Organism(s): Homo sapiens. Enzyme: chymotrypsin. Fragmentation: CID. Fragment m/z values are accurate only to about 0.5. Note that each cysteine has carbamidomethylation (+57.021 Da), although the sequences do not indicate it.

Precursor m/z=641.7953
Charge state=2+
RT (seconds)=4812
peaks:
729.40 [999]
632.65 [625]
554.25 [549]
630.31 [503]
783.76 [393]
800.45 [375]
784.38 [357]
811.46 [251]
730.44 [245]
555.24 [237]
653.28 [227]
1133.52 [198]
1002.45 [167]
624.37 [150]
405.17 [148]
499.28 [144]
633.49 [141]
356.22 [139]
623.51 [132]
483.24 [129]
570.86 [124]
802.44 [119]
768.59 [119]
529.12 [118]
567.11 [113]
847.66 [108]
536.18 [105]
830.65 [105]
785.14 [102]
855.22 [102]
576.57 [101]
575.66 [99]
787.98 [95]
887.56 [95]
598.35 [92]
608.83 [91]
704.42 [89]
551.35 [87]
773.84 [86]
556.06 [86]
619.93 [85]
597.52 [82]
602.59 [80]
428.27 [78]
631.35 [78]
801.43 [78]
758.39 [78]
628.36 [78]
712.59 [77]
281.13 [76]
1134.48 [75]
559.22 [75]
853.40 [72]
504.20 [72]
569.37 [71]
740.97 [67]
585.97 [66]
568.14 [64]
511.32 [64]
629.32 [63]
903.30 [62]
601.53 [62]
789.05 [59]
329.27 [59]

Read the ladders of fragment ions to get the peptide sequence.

For precursor m/z 641.7953 and charge 2+: neutral mass 1281.576 Da.

Stepping through the y ions from the C-terminus, beginning from water plus a proton (19.018):
y2 281.13: +262.11 = a gap that fits D + F, or D + M(+15.99), or M + M, or V + Y (order open)
y4 483.24: +202.11 = a gap that fits A + M, or D + S, or T + T (order open)
y5 554.25: +71.01 = A
y6 653.28: +99.03 = V
y7 784.38: +131.10 = M
y8 855.22: +70.84 = A
Subtracting the last y ion from MH+: 427.36 = an open gap

b series, N-terminal residue first, counted from a proton (1.007):
b 428.27: +427.26 = an open gap
b 499.28: +71.01 = A
b 630.31: +131.03 = M
b 729.40: +99.09 = V
b 800.45: +71.05 = A
b 887.56: +87.11 = S
b 1002.45: +114.89 = D
b 1133.52: +131.07 = M
Subtracting water and the last b ion from MH+: 131.05 = M

That gives [gap 427.26]AMVASDMM; these steps do not settle the rest.

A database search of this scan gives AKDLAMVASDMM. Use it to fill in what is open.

AKDL weighs 427.243, for the gap of 427.26.
The peptide's calculated mass is 1281.577 Da.

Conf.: very high
Matched peaks: 729.40 is b7 | 632.65 is prec-18^2 | 554.25 is y5 | 630.31 is b6 | 800.45 is b8 | 784.38 is y7 | 730.44 is b7 13C | 555.24 is y5 13C | 653.28 is y6 | 1133.52 is b11 | 1002.45 is b10 | 499.28 is b5 | 483.24 is y4 | 536.18 is y5-18 | 855.22 is y8 | 887.56 is b9 | 428.27 is b4 | 631.35 is b6 13C | 801.43 is b8 13C | 281.13 is y2 | 1134.48 is b11 13C